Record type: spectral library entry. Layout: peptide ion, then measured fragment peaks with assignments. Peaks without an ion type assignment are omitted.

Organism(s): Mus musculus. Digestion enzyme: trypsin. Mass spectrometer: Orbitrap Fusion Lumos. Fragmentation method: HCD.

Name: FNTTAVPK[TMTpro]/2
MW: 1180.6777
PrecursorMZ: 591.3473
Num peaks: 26
120.081 69 immonium F
173.092 16 internal TA
198.088 12 internal NT-18
216.098 37 internal NT
234.124 11 a2
245.092 22 b2-17
256.130 62 internal TTA-18
262.119 96 b2
272.161 16 internal TAV
274.140 24 internal TTA
305.215 31 whole tag
345.156 41 b3-18
363.167 37 b3
388.183 19 internal NTTA
446.204 27 b4-18
451.321 110 y1
517.242 41 b5-18
518.225 13 b5-17
530.362 10 y2-18
535.252 16 b5
548.374 999 y2
616.310 15 b6-18
617.294 12 b6-17
647.442 92 y3
718.480 38 y4
819.528 21 y5
Est. probability: 99%

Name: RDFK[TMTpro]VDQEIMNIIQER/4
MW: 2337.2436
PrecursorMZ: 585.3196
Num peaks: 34
102.055 37 immonium E
104.053 91 immonium M
158.092 24 y1-17
175.119 136 y1
200.139 35 internal NI-28
228.134 22 internal NI
244.093 35 internal DQ
246.091 50 internal MN
258.109 19 internal QE
272.135 31 b2
304.162 58 y2
359.174 33 internal IMN
415.193 39 y3-17
426.257 122 b4(2+)
432.220 267 y3
475.791 259 b5(2+)
524.793 22 b6-17(2+)
528.278 29 y4-17
533.305 462 b6(2+)
545.305 503 y4
597.334 262 b7(2+)
653.346 30 b8-17(2+)
658.389 155 y5
661.856 999 b8(2+)
709.888 26 b9-17(2+)
718.398 298 b9(2+)
755.406 41 y6-17
772.432 338 y6
783.916 126 b10(2+)
832.429 22 b11-17(2+)
840.940 221 b11(2+)
886.445 58 y7-17
903.473 242 y7
1016.555 28 y8
Est. probability: 99%

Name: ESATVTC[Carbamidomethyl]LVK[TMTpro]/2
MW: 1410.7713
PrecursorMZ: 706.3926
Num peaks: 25
145.097 57 internal AT-28
155.082 92 internal AT-18
173.092 41 internal AT
173.129 42 internal TV-28
183.113 50 internal TV-18
199.072 83 b2-18
201.123 130 internal TV
217.083 72 b2
246.128 64 internal C[Carbamidomethyl]L-28
260.124 68 a3
262.086 136 internal TC[Carbamidomethyl]
270.109 139 b3-18
274.122 33 internal C[Carbamidomethyl]L
288.120 58 b3
305.216 145 whole tag
371.156 348 b4-18
375.170 88 internal TC[Carbamidomethyl]L
389.168 64 b4
451.321 999 y1
470.225 84 b5-18
550.389 685 y2
571.275 36 b6-18
663.474 313 y3
823.504 182 y4
924.557 265 y5
Est. probability: 99%

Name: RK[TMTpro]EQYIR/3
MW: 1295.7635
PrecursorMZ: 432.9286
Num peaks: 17
102.055 70 immonium E
112.087 148 immonium R-17
136.076 354 immonium Y
157.108 132 y1-18
158.092 169 y1-17
175.119 999 y1
271.177 102 y2-17
305.214 197 whole tag
359.730 101 b3(2+)
415.247 90 b4-17(2+)
423.759 291 b4(2+)
427.253 129 prec-17(3+)
451.268 80 y3
505.292 209 b5(2+)
561.314 250 y4-18
579.325 214 y4
708.367 183 y5
Est. probability: 99%